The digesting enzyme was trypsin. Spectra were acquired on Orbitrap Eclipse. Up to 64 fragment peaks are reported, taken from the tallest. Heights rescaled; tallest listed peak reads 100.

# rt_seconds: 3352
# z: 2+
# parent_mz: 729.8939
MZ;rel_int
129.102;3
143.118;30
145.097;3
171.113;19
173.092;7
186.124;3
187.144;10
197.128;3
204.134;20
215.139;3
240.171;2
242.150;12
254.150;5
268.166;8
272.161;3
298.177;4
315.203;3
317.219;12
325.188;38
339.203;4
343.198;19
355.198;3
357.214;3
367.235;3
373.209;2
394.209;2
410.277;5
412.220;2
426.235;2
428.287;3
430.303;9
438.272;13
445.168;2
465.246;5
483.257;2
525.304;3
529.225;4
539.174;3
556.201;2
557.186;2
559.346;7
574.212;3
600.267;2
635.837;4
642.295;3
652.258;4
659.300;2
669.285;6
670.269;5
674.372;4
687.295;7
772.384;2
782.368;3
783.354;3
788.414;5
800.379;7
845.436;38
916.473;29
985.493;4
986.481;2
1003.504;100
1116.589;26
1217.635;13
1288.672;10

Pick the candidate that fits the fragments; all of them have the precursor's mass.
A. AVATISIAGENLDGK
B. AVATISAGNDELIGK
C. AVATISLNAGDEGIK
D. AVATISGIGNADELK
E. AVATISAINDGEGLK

Candidate B.

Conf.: 99%
Ions assigned: y1-H2O+ 129.102 | a2+ 143.118 | internal-AT-CO 145.097 | b2+ 171.113 | internal-AT 173.092 | y2-H2O+ 186.124 | internal-TI-CO 187.144 | internal-TI-H2O 197.128 | y2+ 204.134 | internal-TI 215.139 | b3+ 242.150 | internal-VAT-H2O 254.150 | internal-VAT 272.161 | a4+ 315.203 | y3+ 317.219 | b4-H2O+ 325.188 | b4+ 343.198 | internal-ATIS 373.209 | y4+ 430.303 | b5-H2O+ 438.272 | b6-H2O+ 525.304 | y5+ 559.346 | y13-H2O++ 635.837 | y6+ 674.372 | y7+ 788.414 | y8+ 845.436 | y9+ 916.473 | y10-H2O+ 985.493 | y10-NH3+ 986.481 | y10+ 1003.504 | y11+ 1116.589 | y12+ 1217.635 | y13+ 1288.672